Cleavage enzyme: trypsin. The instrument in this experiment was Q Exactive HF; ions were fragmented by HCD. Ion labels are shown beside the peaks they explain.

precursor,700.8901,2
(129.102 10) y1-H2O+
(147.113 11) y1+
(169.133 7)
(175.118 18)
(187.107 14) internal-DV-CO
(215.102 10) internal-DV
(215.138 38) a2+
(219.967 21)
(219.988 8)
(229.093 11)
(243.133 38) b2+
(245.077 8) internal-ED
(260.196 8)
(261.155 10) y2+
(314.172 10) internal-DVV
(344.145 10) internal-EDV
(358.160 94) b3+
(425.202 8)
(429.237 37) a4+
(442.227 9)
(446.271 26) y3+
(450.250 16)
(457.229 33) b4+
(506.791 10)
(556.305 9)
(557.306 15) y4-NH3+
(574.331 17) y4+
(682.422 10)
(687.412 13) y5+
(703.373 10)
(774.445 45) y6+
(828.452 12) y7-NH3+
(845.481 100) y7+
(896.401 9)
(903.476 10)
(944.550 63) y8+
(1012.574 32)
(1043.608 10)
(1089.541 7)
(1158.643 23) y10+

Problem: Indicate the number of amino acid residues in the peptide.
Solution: It contains 12 residues.

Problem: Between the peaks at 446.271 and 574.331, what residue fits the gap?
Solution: For a gap of 128.060, the match is glutamine (Q), with residue mass 128.059.

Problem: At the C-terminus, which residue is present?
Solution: K (lysine).

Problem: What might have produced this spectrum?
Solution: LEDVVASIQK[Carbamidomethyl]NK
Assignment confidence: strong

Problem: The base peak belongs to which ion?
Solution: You are looking at y7+ at m/z 845.481, which corresponds to the last 7 residues (ASIQKNK), charge 1+.

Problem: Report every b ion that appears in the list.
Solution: b2, b3 and b4.